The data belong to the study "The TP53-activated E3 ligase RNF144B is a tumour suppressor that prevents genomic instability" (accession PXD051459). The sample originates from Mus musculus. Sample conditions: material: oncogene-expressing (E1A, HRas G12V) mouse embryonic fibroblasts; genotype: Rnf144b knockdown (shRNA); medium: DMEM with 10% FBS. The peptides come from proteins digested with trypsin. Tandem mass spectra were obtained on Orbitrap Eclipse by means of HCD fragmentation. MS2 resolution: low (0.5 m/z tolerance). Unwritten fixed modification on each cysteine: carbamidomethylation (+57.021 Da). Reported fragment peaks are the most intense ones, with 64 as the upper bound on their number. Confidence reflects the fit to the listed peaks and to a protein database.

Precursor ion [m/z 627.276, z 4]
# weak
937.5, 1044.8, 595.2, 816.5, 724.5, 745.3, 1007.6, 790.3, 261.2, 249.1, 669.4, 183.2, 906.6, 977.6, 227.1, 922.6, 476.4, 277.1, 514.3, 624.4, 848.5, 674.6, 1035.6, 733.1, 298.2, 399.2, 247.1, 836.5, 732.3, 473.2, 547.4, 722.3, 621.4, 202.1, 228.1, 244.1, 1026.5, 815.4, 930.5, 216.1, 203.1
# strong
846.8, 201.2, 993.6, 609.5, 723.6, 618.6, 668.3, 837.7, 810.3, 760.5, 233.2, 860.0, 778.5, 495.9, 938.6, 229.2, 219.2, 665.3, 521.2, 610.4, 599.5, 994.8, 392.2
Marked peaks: y3 +NMK 392.2, y4 +E 521.2, y5 +F 668.3, y6 +F 815.4, y7 +D 930.5, b2 +DL 229.2, b12(2+) 723.6, b14(2+) +MD 846.8, b16(2+) +FF 993.6, a2 201.2, y4(2+) or y2-NH3 261.2, y5 iso1 669.4
Candidate sequences:
1. DLVQLTHCHDPEMDFFENMK	good, 90%
Mods: only the fixed ones | Cleavages seen: 7 of 19 | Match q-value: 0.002 | Protein: Small subunit processome component 20 homolog (Utp20, Q5XG71) | Protein positions: 1559-1578 | Precursor neutral mass: 2505.075 Da | Order not fixed by the main ion series: D1-L2, V3-E12, N18-K20